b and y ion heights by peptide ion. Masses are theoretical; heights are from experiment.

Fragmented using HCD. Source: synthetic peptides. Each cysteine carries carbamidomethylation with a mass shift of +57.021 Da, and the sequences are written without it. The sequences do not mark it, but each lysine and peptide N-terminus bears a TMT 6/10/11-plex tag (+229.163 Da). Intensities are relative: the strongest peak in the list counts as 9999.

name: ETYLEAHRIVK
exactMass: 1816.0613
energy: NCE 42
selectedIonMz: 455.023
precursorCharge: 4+
peaks:
- [294.534, 600, "y5+++"]
- [318.213, 200, "y6+++"]
- [359.213, 6098, "b1+"]
- [372.768, 1000, "y4++"]
- [376.276, 2900, "y1+"]
- [441.298, 1999, "y5++"]
- [460.260, 9999, "b2+"]
- [475.344, 1999, "y2+"]
- [476.816, 4299, "y6++"]
- [541.338, 4199, "y7++"]
- [588.428, 1700, "y3+"]
- [597.880, 1400, "y8++"]
- [623.324, 3601, "b3+"]
- [679.411, 100, "y9++"]
- [736.408, 500, "b4+"]
- [865.450, 100, "b5+"]

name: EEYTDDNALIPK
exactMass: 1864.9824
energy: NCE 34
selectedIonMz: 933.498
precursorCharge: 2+
peaks:
- [359.213, 600, "b1+"]
- [376.276, 600, "y1+"]
- [473.328, 9999, "y2+"]
- [488.255, 1000, "b2+"]
- [586.413, 800, "y3+"]
- [651.319, 500, "b3+"]
- [699.497, 300, "y4+"]
- [752.366, 500, "b4+"]
- [770.534, 200, "y5+"]
- [867.393, 1100, "b5+"]
- [884.577, 400, "y6+"]
- [982.420, 1500, "b6+"]
- [999.604, 300, "y7+"]
- [1096.463, 800, "b7+"]
- [1167.500, 1600, "b8+"]
- [1215.678, 200, "y9+"]
- [1280.584, 2600, "b9+"]
- [1393.668, 1999, "b10+"]

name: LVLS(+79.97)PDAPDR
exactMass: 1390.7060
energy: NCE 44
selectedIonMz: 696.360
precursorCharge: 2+
peaks:
- [175.119, 7797, "y1+"]
- [290.146, 400, "y2+"]
- [343.254, 8398, "b1+"]
- [387.199, 1700, "y3+"]
- [442.323, 5200, "b2+"]
- [458.236, 9999, "y4+"]
- [555.407, 1600, "b3+"]
- [573.263, 200, "y5+"]
- [670.315, 1100, "y6+"]

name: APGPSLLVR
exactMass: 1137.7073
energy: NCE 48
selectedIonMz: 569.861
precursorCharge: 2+
peaks:
- [175.119, 9999, "y1+"]
- [274.187, 1100, "y2+"]
- [301.207, 8197, "b1+"]
- [342.724, 200, "y6++"]
- [387.271, 900, "y3+"]
- [398.260, 500, "b2+"]
- [455.282, 4599, "b3+"]
- [500.355, 800, "y4+"]
- [552.334, 100, "b4+"]
- [587.388, 600, "y5+"]
- [639.366, 4799, "b5+"]
- [684.440, 900, "y6+"]
- [741.462, 1500, "y7+"]
- [752.450, 2099, "b6+"]
- [838.515, 3601, "y8+"]
- [865.534, 400, "b7+"]

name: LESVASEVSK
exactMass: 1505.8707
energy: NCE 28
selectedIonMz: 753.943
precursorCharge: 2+
peaks:
- [343.254, 9101, "b1+"]
- [376.276, 5297, "y1+"]
- [463.308, 8197, "y2+"]
- [472.297, 9999, "b2+"]
- [559.329, 4599, "b3+"]
- [562.376, 5097, "y3+"]
- [658.397, 6498, "b4+"]
- [691.419, 2300, "y4+"]
- [729.434, 5297, "b5+"]
- [778.451, 5297, "y5+"]
- [816.466, 1800, "b6+"]
- [849.488, 6298, "y6+"]
- [945.509, 2900, "b7+"]
- [948.556, 1600, "y7+"]
- [1035.588, 3200, "y8+"]
- [1044.578, 2099, "b8+"]
- [1131.609, 900, "b9+"]
- [1164.631, 2700, "y9+"]

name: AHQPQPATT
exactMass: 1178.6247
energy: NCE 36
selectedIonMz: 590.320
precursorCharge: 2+
peaks:
- [120.066, 300, "y1+"]
- [221.113, 1600, "y2+"]
- [301.207, 1300, "b1+"]
- [332.192, 1100, "b4++"]
- [389.203, 1800, "y4+"]
- [396.222, 6401, "b5++"]
- [438.266, 4399, "b2+"]
- [444.748, 700, "b6++"]
- [480.267, 700, "b7++"]
- [566.325, 9999, "b3+"]
- [663.378, 900, "b4+"]
- [791.436, 5097, "b5+"]

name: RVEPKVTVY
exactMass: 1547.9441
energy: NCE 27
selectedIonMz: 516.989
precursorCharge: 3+
peaks:
- [182.081, 4347, "y1+"]
- [193.639, 1087, "b1++"]
- [243.174, 435, "b2++"]
- [281.150, 2173, "y2+"]
- [307.695, 9999, "b3++"]
- [534.850, 3044, "b5++"]
- [584.384, 3479, "b6++"]
- [614.382, 1304, "b3+"]
- [634.908, 9129, "b7++"]
- [684.442, 9781, "b8++"]
- [935.576, 6523, "y6+"]

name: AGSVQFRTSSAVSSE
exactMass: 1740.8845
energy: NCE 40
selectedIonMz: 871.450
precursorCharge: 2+
peaks:
- [148.060, 3401, "y1+"]
- [235.092, 3999, "y2+"]
- [301.207, 5497, "b1+"]
- [322.124, 1300, "y3+"]
- [358.229, 2500, "b2+"]
- [421.193, 200, "y4+"]
- [445.261, 5800, "b3+"]
- [488.282, 1700, "b7++"]
- [538.806, 300, "b8++"]
- [544.329, 6098, "b4+"]
- [582.322, 500, "b9++"]
- [625.838, 2400, "b10++"]
- [661.357, 3401, "b11++"]
- [672.388, 9999, "b5+"]
- [710.891, 1700, "b12++"]
- [754.407, 1000, "b13++"]
- [797.923, 500, "b14++"]
- [819.456, 2900, "b6+"]
- [923.443, 700, "y9+"]
- [975.557, 200, "b7+"]
- [1070.511, 800, "y10+"]
- [1198.570, 500, "y11+"]
- [1250.669, 200, "b10+"]
- [1297.638, 400, "y12+"]
- [1321.706, 300, "b11+"]
- [1384.670, 400, "y13+"]
- [1441.692, 900, "y14+"]

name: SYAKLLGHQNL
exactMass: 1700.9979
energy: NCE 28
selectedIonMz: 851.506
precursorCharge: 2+
peaks:
- [317.202, 600, "b1+"]
- [374.203, 700, "y3+"]
- [480.266, 700, "b2+"]
- [511.262, 1100, "y4+"]
- [551.303, 900, "b3+"]
- [567.868, 1700, "b6++"]
- [568.284, 2500, "y5+"]
- [596.379, 600, "b7++"]
- [664.908, 5800, "b8++"]
- [681.368, 900, "y6+"]
- [693.409, 700, "y10++"]
- [728.937, 9999, "b9++"]
- [785.959, 8100, "b10++"]
- [794.452, 1500, "y7+"]
- [908.561, 1400, "b4+"]
- [1021.645, 1500, "b5+"]
- [1134.729, 2300, "b6+"]
- [1151.710, 500, "y8+"]
- [1191.750, 1000, "b7+"]
- [1328.809, 1000, "b8+"]

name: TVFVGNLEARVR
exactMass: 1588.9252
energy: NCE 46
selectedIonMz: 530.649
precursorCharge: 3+
peaks:
- [175.119, 4799, "y1+"]
- [251.166, 2800, "y4++"]
- [274.187, 1400, "y2+"]
- [315.688, 100, "y5++"]
- [331.218, 5097, "b1+"]
- [372.230, 400, "y6++"]
- [430.286, 9999, "b2+"]
- [457.762, 300, "y8++"]
- [501.326, 900, "y4+"]
- [507.296, 300, "y9++"]
- [577.355, 8398, "b3+"]
- [580.830, 500, "y10++"]
- [630.368, 1100, "y5+"]
- [676.423, 1500, "b4+"]
- [733.445, 2199, "b5+"]
- [743.452, 300, "y6+"]
- [847.488, 1400, "b6+"]
- [857.495, 700, "y7+"]
- [914.517, 1500, "y8+"]
- [1013.585, 700, "y9+"]
- [1160.651, 400, "y10+"]

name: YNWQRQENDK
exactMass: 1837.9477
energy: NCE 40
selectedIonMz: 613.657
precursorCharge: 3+
peaks:
- [376.276, 9999, "y1+"]
- [393.234, 3474, "b1+"]
- [489.261, 1053, "b5++"]
- [491.303, 2210, "y2+"]
- [507.276, 7475, "b2+"]
- [509.778, 421, "y6++"]
- [605.346, 3579, "y3+"]
- [617.812, 1263, "b7++"]
- [666.847, 947, "y8++"]
- [674.833, 947, "b8++"]
- [693.356, 3156, "b3+"]
- [723.868, 2210, "y9++"]
- [732.347, 3474, "b9++"]
- [734.388, 2527, "y4+"]
- [821.414, 1999, "b4+"]
- [862.447, 1368, "y5+"]

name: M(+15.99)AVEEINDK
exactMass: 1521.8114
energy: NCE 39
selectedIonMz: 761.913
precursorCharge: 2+
peaks:
- [376.276, 9999, "y1+"]
- [377.206, 1300, "b1+"]
- [448.243, 900, "b2+"]
- [491.303, 1500, "y2+"]
- [547.311, 500, "b3+"]
- [605.346, 2500, "y3+"]
- [676.354, 300, "b4+"]
- [718.430, 1800, "y4+"]
- [805.396, 500, "b5+"]
- [847.472, 1200, "y5+"]
- [918.480, 200, "b6+"]
- [976.515, 1500, "y6+"]
- [1075.583, 900, "y7+"]
- [1146.620, 1300, "y8+"]